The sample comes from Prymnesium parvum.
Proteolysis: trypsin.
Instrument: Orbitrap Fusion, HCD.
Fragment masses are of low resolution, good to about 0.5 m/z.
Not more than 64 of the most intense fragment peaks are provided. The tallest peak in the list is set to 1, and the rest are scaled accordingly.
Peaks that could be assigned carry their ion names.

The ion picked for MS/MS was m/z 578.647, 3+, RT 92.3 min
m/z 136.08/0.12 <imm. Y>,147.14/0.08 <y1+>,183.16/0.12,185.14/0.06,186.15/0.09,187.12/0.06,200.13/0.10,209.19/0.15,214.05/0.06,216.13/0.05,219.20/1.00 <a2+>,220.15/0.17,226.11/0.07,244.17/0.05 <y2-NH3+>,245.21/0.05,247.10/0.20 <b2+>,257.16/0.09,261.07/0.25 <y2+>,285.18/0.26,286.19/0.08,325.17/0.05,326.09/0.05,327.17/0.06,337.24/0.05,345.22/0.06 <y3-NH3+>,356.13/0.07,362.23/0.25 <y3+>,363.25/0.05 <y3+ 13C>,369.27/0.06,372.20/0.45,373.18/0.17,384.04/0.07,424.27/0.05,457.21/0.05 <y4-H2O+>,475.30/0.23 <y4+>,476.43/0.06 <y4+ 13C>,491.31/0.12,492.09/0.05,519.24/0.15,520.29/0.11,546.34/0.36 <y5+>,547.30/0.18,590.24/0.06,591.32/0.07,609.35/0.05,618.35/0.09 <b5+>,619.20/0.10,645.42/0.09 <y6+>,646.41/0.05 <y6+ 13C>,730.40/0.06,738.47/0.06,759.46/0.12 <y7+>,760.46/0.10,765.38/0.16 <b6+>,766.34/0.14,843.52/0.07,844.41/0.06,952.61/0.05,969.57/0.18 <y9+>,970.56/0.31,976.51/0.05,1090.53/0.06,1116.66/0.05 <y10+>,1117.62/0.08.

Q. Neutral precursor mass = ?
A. Result 1732.919 Da; calc: (m/z − 1.00728) × 3.

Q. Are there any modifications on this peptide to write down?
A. No modifications to list.

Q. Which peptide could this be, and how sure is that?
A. FVYAHFPINVALTNK 0.99

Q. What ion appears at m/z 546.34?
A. The ion at m/z 546.34 is y5+, corresponding to the last 5 residues (ALTNK), charge 1+.